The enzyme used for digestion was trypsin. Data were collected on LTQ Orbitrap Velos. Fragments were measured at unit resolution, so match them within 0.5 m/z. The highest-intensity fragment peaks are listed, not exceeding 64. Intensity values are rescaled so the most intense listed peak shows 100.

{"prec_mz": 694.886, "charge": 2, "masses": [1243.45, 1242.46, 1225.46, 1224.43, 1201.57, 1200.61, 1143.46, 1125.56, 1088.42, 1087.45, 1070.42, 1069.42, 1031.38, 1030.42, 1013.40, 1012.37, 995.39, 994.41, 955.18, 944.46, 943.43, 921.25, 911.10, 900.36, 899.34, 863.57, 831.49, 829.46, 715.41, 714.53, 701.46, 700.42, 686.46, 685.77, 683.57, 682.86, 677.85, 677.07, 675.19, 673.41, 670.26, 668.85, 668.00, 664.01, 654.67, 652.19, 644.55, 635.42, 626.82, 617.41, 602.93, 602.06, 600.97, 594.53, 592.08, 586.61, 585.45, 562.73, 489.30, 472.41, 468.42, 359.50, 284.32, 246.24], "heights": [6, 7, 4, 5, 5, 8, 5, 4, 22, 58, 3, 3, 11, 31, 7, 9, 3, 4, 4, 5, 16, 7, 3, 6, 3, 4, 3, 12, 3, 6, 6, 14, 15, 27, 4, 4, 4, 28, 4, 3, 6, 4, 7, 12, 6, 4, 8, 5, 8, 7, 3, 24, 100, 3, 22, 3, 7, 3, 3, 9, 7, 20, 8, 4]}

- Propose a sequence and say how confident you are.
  {"TSLGSNDELILVK": "99%"}

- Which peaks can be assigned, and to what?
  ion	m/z
y2+	246.24
b3-H2O+ or y5-H2O++	284.32
y4+ or y8++	472.41
y5+	585.45
y5+ 13C	586.61
y11++	600.97
b7+	675.19
precursor-H2O++	685.77
y6+	714.53
y6+ 13C	715.41
y7+	829.46
b9-H2O+	899.34
b9-NH3+	900.36
y8+	943.43
y8+ 13C	944.46
b10-H2O+ or y9-H2O+	1012.37
y9+ or b10+	1030.42
y10+	1087.45
y10+ 13C	1088.42
b11-H2O+	1125.56
b11+	1143.46
y11+	1200.61
y11+ 13C	1201.57
b12+	1242.46
b12+ 13C	1243.45

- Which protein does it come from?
  Cystatin domain-containing protein (A0A9E8AH33), residues 64 to 76.

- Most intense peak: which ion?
  m/z 600.97 is identified as y11++, representing the last 11 residues (LGSNDELILVK), charge 2+.

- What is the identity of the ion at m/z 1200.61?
  Ion y11+ is the peak at m/z 1200.61: the last 11 residues (LGSNDELILVK), charge 1+.